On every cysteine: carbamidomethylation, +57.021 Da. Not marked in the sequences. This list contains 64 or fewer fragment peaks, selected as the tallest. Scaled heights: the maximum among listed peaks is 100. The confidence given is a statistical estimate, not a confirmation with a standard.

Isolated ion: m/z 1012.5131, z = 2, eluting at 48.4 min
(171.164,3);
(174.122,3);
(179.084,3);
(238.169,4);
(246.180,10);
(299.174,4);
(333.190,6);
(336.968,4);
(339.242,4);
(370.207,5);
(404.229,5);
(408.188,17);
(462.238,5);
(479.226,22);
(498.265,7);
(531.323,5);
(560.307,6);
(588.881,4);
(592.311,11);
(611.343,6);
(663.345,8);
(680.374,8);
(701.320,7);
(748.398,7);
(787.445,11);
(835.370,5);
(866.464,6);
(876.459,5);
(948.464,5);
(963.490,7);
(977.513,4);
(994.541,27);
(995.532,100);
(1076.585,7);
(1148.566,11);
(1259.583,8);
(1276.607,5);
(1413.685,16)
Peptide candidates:
- VAAGAQIHQSLLCDNAEVK: high, 99%
Molecular formula: C85H142N26O29S; Precursor mass error: -2.0 ppm; Cleavages seen: 11 of 18; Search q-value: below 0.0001; Protein: Translation initiation factor eIF2B subunit epsilon (EIF2B5, Q13144); Residues: 402-420; Organism: Homo sapiens; Precursor neutral mass: 2023.012 Da
Interpreted peaks:
(171.164,3) ?;
(174.122,3) ?;
(179.084,3) ?;
(238.169,4) ?;
(246.180,10) y2;
(299.174,4) b4;
(333.190,6) ?;
(336.968,4) ?;
(339.242,4) ?;
(370.207,5) b5;
(404.229,5) ?;
(408.188,17) ?;
(462.238,5) ?;
(479.226,22) ?;
(498.265,7) b6;
(531.323,5) ?;
(560.307,6) y5;
(588.881,4) ?;
(592.311,11) ?;
(611.343,6) b7;
(663.345,8) ?;
(680.374,8) ?;
(701.320,7) ?;
(748.398,7) b8;
(787.445,11) ?;
(835.370,5) y7;
(866.464,6) ?;
(876.459,5) b9;
(948.464,5) ?;
(963.490,7) b10;
(977.513,4) ?;
(994.541,27) ?;
(995.532,100) ?;
(1076.585,7) b11;
(1148.566,11) y10;
(1259.583,8) y11-NH3;
(1276.607,5) y11;
(1413.685,16) y12

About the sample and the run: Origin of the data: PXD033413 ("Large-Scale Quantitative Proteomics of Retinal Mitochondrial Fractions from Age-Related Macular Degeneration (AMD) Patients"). Sample origin: Homo sapiens. Sample details: material: retinal pigment epithelium, organelle-enriched fraction; clinical group: no AMD (Minnesota Grading System stage 1). Protease for the digest: trypsin. What were the spectra measured on? Orbitrap Fusion Lumos.